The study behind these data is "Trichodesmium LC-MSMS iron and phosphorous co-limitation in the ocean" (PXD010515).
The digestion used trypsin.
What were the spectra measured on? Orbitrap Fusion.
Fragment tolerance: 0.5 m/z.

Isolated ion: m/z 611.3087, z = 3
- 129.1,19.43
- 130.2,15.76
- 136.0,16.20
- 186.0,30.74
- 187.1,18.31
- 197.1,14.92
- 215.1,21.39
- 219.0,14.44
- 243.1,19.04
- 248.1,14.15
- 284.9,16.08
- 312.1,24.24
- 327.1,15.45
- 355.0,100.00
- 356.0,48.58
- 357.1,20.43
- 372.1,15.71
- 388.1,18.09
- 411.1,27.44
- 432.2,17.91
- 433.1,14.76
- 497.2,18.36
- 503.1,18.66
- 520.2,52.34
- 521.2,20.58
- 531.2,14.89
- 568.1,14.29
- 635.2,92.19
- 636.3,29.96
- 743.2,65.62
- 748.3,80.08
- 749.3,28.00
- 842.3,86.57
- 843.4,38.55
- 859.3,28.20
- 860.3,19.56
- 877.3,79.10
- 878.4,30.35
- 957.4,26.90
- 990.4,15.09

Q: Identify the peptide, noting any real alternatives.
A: DMGKPVDVLEIDSNATK, very high

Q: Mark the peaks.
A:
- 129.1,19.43 y1-H2O+
- 130.2,15.76 ?
- 136.0,16.20 ?
- 186.0,30.74 ?
- 187.1,18.31 ?
- 197.1,14.92 ?
- 215.1,21.39 ?
- 219.0,14.44 a2+
- 243.1,19.04 ?
- 248.1,14.15 y2+
- 284.9,16.08 ?
- 312.1,24.24 ?
- 327.1,15.45 ?
- 355.0,100.00 ?
- 356.0,48.58 ?
- 357.1,20.43 ?
- 372.1,15.71 b7++
- 388.1,18.09 ?
- 411.1,27.44 ?
- 432.2,17.91 b4+
- 433.1,14.76 ?
- 497.2,18.36 ?
- 503.1,18.66 y5-NH3+
- 520.2,52.34 y5+
- 521.2,20.58 y5+ M+1
- 531.2,14.89 ?
- 568.1,14.29 ?
- 635.2,92.19 y6+
- 636.3,29.96 y6+ M+1
- 743.2,65.62 b7+
- 748.3,80.08 y7+
- 749.3,28.00 y7+ M+1
- 842.3,86.57 b8+
- 843.4,38.55 ?
- 859.3,28.20 y8-H2O+ or y16++
- 860.3,19.56 ?
- 877.3,79.10 y8+
- 878.4,30.35 y8+ M+1
- 957.4,26.90 ?
- 990.4,15.09 y9+